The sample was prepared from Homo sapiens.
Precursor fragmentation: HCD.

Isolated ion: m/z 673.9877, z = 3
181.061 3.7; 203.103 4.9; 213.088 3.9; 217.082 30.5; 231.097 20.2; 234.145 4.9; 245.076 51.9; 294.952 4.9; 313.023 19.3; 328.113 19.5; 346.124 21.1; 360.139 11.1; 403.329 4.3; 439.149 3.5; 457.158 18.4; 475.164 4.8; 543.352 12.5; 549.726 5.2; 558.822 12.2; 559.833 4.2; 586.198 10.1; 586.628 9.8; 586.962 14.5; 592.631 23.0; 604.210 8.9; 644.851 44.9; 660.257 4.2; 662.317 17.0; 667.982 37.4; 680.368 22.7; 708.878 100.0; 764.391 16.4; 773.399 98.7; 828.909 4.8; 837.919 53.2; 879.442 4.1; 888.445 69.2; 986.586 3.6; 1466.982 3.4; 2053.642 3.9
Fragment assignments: internal-ET-CO 203.103 | internal-ET-H2O 213.088 | a2 217.082 | internal-ET 231.097 | y2 234.145 | b2 245.076 | b3-H2O 328.113 | b3 346.124 | internal-ETE 360.139 | b4-H2O 457.158 | b4 475.164 | y5 543.352 | y10++ 558.822 | b5-H2O 586.198 | y17+++ 592.631 | b5 604.210 | y12++ 644.851 | precursor-H2O+++ 667.982 | y13++ 680.368 | y14++ 708.878 | y15-H2O++ 764.391 | y15++ 773.399 | y16-H2O++ 828.909 | y16++ 837.919 | y17-H2O++ 879.442 | y17++ 888.445
Ranking: {"DETEEGAGDMSQVKPVLSK": "confident"}
Modified residues: none
Formula: C83H138N22O34S
Backbone bonds with an ion: 9 of 18
Protein: C-Jun-amino-terminal kinase-interacting protein 3 (MAPK8IP3, Q9UPT6)
Measured neutral mass: 2018.941 Da
Residues the ladder does not order: D1-E2, G8-D9, M10-K14, P15-L17, S18-K19